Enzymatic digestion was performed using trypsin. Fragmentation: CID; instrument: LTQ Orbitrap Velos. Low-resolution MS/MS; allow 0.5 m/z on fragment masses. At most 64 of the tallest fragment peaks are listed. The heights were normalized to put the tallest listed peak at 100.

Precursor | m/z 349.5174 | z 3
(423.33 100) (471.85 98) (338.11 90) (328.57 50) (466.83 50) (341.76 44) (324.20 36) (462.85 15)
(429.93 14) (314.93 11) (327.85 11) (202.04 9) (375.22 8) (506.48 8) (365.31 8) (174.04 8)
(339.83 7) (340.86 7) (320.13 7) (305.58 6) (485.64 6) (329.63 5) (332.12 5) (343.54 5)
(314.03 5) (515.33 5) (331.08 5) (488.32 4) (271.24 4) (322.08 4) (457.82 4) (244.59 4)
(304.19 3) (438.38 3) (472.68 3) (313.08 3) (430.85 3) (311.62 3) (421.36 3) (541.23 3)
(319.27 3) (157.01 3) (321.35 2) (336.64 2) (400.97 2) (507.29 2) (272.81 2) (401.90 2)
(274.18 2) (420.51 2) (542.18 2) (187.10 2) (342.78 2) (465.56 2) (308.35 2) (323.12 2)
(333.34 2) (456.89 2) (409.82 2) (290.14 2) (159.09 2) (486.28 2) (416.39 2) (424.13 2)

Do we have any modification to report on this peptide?
Modifications to report: none.

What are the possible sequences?
NSYGHITVR
Reliability: 99%
Other contenders: none found

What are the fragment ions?
202.04,b2
327.85,b6-H2O++
341.76,y6++
375.22,y3
423.33,y7++
466.83,y8++
488.32,y4

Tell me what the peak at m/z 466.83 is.
You are looking at y8++ at m/z 466.83, which corresponds to the last 8 residues (SYGHITVR), charge 2+.

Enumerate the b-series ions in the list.
b2.

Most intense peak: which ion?
That peak, m/z 423.33, is y7++: the last 7 residues (YGHITVR), charge 2+.